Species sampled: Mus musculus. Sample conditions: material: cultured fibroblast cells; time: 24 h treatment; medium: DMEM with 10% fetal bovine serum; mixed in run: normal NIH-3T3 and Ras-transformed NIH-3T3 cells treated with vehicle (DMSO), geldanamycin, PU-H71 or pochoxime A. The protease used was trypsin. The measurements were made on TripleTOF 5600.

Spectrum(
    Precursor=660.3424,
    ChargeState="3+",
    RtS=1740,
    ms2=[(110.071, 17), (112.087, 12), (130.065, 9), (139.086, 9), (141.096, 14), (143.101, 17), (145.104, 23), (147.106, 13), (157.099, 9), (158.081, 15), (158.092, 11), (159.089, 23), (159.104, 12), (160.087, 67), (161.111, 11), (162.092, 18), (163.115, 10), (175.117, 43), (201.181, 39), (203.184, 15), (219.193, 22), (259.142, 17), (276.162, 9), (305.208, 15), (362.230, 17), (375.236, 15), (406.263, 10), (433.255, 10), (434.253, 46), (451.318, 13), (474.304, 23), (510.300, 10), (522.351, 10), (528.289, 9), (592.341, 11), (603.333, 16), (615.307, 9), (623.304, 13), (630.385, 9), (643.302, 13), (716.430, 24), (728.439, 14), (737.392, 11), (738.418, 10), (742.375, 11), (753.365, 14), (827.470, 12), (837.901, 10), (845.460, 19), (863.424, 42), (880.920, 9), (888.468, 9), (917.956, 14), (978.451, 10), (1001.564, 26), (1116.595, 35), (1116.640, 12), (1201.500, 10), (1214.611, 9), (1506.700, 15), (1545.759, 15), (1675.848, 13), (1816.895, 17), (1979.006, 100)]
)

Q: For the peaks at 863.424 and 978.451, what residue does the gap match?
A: The gap is 115.027, which matches aspartate (D), residue mass 115.027.

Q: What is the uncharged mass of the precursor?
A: Take the m/z, subtract 1.00728, multiply what remains by 3, and you get 1978.005 Da.

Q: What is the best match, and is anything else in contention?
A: (itraq8)-EWQDDRELEVVTR
Confidence in the match: almost certain, 99%
Alternative assignments: none close

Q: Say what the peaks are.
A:
| m/z | ion |
|---|---|
| 1979.01 | prec |
| 434.25 | b1 |
| 175.12 | y1 |
| 863.42 | b4 |
| 1116.60 | y9 |
| 1001.56 | y8 |
| 716.43 | y6 |
| 474.30 | y4 |
| 159.09 | Imm-W |
| 845.46 | y7 |
| 259.14 | y2-NH3 |
| 375.24 | y3 |
| 1545.76 | y12 |
| 753.37 | b9(2+) |
| 623.30 | b7-H2O(2+) |
| 112.09 | Imm-R-NH3 |
| 827.47 | y7-H2O |
| 592.34 | a2 |
| 158.09 | y1-NH3 |
| 978.45 | b5 |
| 406.26 | a1 |
| 1214.61 | y10-NH3 |
| 276.16 | y2 |